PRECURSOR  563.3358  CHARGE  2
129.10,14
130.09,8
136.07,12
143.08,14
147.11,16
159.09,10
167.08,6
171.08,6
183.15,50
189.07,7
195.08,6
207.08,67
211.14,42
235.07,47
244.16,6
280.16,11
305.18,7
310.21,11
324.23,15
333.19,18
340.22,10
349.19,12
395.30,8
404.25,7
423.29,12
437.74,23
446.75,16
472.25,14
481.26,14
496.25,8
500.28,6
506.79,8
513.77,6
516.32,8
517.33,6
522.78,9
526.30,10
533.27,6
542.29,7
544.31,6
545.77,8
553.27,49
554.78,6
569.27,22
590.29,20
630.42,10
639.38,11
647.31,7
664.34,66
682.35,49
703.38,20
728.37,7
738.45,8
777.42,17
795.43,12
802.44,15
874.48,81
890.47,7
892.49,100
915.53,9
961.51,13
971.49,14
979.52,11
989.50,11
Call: LPLVLGPAAM[+15.9949]K
Estimated probability: 70%
Not ruled out: LPLVLGP[+15.9949]AAMK - 30%
From protein: Myeloperoxidase (Mpo, P11247); Residues: 437-447; Protein's organism: Mus musculus; Measured neutral mass: 1124.657 Da
Fragment assignments, assuming the first: 129.10 (y1-H2O), 130.09 (y1-NH3), 147.11 (y1), 183.15 (a2), 211.14 (b2), 324.23 (b3), 395.30 (a4), 423.29 (b4), 506.79 (y10(2+)), 526.30 (y6-CH4SO), 533.27 (y5), 590.29 (y6), 639.38 (y7-CH4SO), 703.38 (y7), 738.45 (y8-CH4SO), 802.44 (y8), 915.53 (y9)

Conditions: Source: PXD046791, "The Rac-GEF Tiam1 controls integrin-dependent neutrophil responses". Species sampled: Mus musculus. Experimental condition: material: neutrophils; treatment: fMLP; bait GST-Rac1-G15A; extract: GST-Rac1-G15A pull-down, high-pH reversed-phase fractions. The sample was digested using trypsin. Which instrument and fragmentation? Orbitrap Fusion Lumos and HCD.